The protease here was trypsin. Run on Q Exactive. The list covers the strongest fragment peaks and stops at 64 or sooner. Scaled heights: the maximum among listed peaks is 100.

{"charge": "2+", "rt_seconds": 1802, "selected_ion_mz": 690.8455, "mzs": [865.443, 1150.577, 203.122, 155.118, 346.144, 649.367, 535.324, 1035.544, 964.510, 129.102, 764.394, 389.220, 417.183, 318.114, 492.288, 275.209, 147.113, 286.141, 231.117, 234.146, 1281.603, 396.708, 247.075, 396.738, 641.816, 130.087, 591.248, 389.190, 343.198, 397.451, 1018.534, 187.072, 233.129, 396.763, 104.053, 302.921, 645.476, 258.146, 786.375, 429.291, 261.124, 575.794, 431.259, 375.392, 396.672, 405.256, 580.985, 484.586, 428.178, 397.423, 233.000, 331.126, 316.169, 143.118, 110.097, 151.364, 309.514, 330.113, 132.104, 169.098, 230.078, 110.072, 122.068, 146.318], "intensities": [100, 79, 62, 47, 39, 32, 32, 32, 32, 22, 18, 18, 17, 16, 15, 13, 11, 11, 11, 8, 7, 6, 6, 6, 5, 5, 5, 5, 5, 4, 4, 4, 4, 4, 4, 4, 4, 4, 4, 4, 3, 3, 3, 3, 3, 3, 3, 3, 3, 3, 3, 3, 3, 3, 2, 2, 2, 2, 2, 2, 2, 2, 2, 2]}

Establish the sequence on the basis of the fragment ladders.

In neutral form, the 2+ precursor at m/z 690.8455 has a mass of 1379.676 Da.

y series | from C-terminus | start H2O + H+ (19.018):
y1 147.113: +128.095 = K
y2 275.209: +128.096 = K
y4 535.324: +260.115 = a mass that would fit L/I + M(+15.99), or P + Y
y5 649.367: +114.043 = N
y6 764.394: +115.027 = D
y7 865.443: +101.049 = T
y8 964.510: +99.067 = V
y9 1035.544: +71.034 = A
y10 1150.577: +115.033 = D
y11 1281.603: +131.026 = M
Gap from the last y ion to MH+: 99.08 = V

For the b series, read from the N-terminus and start from a proton (1.007):
b2 231.117: +230.110 = a mass that would fit E + T, or M + V
b3 346.144: +115.027 = D
b4 417.183: +71.039 = A

From these steps alone: VMDAVTDN[260.115]KK.

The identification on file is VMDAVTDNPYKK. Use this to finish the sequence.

- PY: calculated 260.116, observed 260.115
Whole peptide: calculated 1379.676 Da, measured 1379.676.

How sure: 99%
Ions assigned: 865.443 -> y7, 1150.577 -> y10, 203.122 -> a2, 346.144 -> b3, 649.367 -> y5, 535.324 -> y4, 1035.544 -> y9, 964.510 -> y8, 129.102 -> y1-18, 764.394 -> y6, 389.220 -> internal PYK, 417.183 -> b4, 318.114 -> internal MDA, 275.209 -> y2, 147.113 -> y1, 286.141 -> internal DAV, 231.117 -> b2, 1281.603 -> y11, 247.075 -> internal MD, 130.087 -> y1-17, 1018.534 -> y9-17, 187.072 -> internal DA, 233.129 -> internal PY-28, 104.053 -> imm. M, 261.124 -> internal PY, 575.794 -> y10^2+, 428.178 -> internal TDNP, 331.126 -> internal TDN, 230.078 -> internal DN